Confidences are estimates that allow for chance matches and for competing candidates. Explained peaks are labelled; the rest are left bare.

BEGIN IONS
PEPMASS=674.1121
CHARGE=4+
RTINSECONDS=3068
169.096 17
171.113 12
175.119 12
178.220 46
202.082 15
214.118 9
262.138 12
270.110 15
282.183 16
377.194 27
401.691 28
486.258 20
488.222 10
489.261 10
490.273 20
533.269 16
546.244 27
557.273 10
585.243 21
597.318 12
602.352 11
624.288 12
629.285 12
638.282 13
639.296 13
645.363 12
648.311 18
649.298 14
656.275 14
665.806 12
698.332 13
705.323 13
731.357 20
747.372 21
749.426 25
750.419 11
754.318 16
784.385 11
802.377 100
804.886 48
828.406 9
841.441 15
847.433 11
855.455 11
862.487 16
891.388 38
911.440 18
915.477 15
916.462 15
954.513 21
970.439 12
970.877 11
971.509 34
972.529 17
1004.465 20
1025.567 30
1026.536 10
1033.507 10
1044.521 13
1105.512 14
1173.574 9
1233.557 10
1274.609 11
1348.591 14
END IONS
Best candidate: no peptide assigned
Observed mass: 2692.419 Da

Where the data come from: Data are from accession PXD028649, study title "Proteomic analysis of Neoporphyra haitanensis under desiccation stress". The sample derives from Pyropia haitanensis. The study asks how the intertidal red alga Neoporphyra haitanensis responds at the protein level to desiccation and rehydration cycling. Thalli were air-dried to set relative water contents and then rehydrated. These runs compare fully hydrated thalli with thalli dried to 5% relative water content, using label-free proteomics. Conditions of this sample: material: thalli; treatment: desiccation to 5% relative water content. Peptides were produced with trypsin as the protease. Instrument: Orbitrap Fusion Lumos; fragmentation: HCD.